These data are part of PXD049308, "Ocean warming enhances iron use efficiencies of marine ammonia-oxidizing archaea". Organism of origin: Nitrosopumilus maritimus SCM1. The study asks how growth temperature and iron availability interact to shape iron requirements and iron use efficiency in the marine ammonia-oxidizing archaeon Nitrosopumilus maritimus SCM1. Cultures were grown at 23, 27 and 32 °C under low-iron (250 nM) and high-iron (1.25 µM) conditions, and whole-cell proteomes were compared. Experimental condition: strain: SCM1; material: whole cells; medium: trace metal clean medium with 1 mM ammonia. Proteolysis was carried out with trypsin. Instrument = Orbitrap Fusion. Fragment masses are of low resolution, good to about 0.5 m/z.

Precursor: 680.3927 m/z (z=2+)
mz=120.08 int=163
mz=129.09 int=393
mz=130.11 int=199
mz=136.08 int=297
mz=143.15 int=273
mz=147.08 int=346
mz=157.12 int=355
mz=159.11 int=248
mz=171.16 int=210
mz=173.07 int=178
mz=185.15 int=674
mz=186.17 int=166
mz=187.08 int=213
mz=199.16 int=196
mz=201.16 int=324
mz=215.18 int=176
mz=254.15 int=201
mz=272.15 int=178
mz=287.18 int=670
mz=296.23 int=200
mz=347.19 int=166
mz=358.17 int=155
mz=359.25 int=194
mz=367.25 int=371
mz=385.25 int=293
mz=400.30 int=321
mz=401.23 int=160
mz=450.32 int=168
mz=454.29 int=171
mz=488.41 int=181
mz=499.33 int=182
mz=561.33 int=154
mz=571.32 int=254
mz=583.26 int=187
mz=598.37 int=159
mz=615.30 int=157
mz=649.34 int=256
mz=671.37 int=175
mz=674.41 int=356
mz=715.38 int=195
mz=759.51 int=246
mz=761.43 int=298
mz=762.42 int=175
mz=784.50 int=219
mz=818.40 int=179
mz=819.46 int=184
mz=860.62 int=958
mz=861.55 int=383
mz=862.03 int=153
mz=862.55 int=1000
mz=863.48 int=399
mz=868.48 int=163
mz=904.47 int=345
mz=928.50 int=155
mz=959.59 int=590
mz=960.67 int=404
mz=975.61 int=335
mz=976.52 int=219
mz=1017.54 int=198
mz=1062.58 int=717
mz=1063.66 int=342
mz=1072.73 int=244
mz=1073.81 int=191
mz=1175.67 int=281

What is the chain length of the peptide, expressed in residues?
Peptide length = 13 residues.

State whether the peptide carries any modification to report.
None.

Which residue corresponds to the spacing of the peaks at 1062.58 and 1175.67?
The observed gap, 113.09, agrees with the residue mass of leucine or isoleucine (L/I), 113.08.

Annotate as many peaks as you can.
147.08 (y1), 674.41 (y6), 761.43 (y7), 862.55 (y8), 975.61 (y9), 1062.58 (y10), 1175.67 (y11), 185.15 (b2), 385.25 (b4), 129.09 (y1-H2O), 367.25 (b4-H2O), 157.12 (a2), 488.41 (y4 or y9++), 671.37 (prec-H2O++), 762.42 (y7 iso1), 863.48 (y8 iso1), 976.52 (y9 iso1), 1063.66 (y10 iso1)

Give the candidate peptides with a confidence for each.
IAISITSGEVIEK
Posterior probability: 0.99

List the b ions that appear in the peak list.
b2 and b4.

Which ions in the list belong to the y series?
y1, y6, y7, y8, y9, y10 and y11.

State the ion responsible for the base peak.
m/z 862.55 is assigned as y8, that is, the last 8 residues (TSGEVIEK), charge 1+.